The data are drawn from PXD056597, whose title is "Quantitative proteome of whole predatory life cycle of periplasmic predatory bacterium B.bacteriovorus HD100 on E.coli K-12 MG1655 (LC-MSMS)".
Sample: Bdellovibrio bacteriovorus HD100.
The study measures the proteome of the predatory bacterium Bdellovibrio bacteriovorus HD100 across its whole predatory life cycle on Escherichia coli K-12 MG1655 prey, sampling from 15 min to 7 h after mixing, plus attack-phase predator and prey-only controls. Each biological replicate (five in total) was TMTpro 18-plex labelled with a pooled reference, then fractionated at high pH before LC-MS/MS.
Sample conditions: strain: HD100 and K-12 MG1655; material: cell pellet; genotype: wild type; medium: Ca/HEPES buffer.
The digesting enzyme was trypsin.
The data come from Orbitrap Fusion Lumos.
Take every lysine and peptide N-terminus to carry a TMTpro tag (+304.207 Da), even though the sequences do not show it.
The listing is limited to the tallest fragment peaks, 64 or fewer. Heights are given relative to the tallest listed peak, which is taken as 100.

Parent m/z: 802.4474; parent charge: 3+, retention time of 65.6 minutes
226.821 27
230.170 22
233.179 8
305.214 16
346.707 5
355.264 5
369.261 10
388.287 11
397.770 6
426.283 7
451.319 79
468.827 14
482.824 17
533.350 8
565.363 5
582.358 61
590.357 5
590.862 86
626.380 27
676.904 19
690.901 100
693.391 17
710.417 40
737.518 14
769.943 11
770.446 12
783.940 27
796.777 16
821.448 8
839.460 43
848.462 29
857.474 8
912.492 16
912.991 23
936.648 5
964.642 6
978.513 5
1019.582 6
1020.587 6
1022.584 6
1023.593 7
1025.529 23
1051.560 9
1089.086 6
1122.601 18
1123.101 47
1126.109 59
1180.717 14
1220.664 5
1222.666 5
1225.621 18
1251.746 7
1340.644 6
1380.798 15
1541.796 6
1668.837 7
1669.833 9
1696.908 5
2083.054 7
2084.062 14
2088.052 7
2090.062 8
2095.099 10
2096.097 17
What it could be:
1. KGGLTDAEWEQMK (confidence 99%)
Modified residues: only the fixed ones
Formula: C88[13C]21H176N20[15N]6O31S
Theoretical neutral mass: 2404.3242 Da
Matched intensity: 62%
Species: Bdellovibrio bacteriovorus
Annotation: 305.21 tag ion, 369.26 b1^2+, 397.77 b2^2+, 426.28 b3^2+, 451.32 y1, 482.82 b4^2+, 533.35 b5^2+, 582.36 y2, 590.86 b6^2+, 626.38 b7^2+, 690.90 b8^2+, 693.39 y3-NH3, 710.42 y3, 737.52 b1, 783.94 b9^2+, 796.78 p-NH3^3+, 821.45 y4-H2O, 839.46 y4, 848.46 b10^2+, 912.49 b11^2+, 912.99 b11^2+ isotope, 936.65 a4, 964.64 b4, 1180.72 b6, 1225.62 y7, 1251.75 b7, 1340.64 y8, 1380.80 b8